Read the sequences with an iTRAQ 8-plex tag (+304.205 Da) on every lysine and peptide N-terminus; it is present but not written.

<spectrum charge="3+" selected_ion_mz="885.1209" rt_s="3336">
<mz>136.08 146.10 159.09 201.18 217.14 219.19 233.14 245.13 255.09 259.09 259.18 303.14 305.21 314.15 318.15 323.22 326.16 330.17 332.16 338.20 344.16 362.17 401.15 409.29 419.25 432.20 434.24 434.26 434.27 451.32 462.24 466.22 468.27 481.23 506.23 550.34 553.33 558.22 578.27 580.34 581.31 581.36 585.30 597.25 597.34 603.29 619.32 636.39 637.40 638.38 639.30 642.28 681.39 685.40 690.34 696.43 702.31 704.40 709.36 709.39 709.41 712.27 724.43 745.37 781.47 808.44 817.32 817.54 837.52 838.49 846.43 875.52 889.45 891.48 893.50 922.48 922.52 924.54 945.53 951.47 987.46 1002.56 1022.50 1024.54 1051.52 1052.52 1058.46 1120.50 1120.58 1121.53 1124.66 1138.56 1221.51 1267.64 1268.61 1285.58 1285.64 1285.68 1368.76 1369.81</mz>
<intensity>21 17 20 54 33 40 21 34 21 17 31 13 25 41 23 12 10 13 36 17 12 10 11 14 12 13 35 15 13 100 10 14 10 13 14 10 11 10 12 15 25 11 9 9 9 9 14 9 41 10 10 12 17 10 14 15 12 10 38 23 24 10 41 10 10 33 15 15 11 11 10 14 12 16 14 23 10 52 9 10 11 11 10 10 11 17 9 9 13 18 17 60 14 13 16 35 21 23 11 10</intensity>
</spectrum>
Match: EFQVNESFPFSISLSWK [99%]
Modifications: only the fixed ones
Chemical formula: C111[13C]14H185N27[15N]2O34
Precursor error: -24.1 ppm
Share of listed intensity explained: 34%
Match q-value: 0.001
Taxon: Arachis hypogaea
Neutral mass: 2652.341 Da
Residues whose order the peaks leave open: F2-Q3, P9-F10, S11-I12
Peak assignments:
* 159.09 = imm(W)
* 305.21 = whole tag
* 332.16 = int SFP
* 434.26 = b1
* 451.32 = y1
* 553.33 = a2
* 637.40 = y2
* 681.39 = a3
* 709.39 = b3
* 724.43 = y3
* 808.44 = b4
* 837.52 = y4
* 922.48 = b5
* 924.54 = y5
* 1051.52 = b6
* 1120.58 = b7-H2O
* 1121.53 = b7-NH3
* 1124.66 = y7
* 1138.56 = b7
* 1267.64 = b8-H2O
* 1268.61 = b8-NH3
* 1285.64 = b8
* 1368.76 = y9

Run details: Taxonomy: Arachis hypogaea. Sample conditions: run type: fraction series; material: shell; extract: high-pH reversed-phase peptide fraction; itraq channels: mixed treatment conditions. Enzyme used for proteolysis: trypsin. Measured on TripleTOF 5600.